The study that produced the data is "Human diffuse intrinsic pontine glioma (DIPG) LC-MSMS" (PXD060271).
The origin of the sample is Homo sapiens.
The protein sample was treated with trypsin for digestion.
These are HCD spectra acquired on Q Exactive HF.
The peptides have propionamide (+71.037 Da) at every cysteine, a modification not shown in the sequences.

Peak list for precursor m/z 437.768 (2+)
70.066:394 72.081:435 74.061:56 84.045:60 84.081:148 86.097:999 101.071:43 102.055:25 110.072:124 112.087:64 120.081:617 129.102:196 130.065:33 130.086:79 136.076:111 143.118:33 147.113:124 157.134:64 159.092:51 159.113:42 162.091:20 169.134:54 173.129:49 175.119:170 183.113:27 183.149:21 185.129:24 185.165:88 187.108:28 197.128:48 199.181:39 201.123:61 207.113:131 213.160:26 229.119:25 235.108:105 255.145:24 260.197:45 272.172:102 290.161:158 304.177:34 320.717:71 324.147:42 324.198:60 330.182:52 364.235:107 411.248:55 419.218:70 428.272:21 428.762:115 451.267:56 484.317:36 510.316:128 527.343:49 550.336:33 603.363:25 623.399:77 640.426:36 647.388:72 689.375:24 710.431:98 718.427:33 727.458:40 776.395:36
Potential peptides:
1. RFVSIPR	uncertain, 40%
Measured neutral mass: 873.521 Da
Ions assigned: Imm-P = 70.066; Imm-V = 72.081; Imm-L/I = 86.097; Imm-R-NH3 = 112.087; Imm-F = 120.081; internal VS-CO = 159.113; internal SI-CO = 173.129; y1 = 175.119; internal SI-H2O = 183.113; internal VS = 187.108; internal SI = 201.123; y2-NH3 = 255.145; y2 = 272.172; b2 = 304.177; prec-H2O++ = 428.762; b5 = 603.363; y6 = 718.427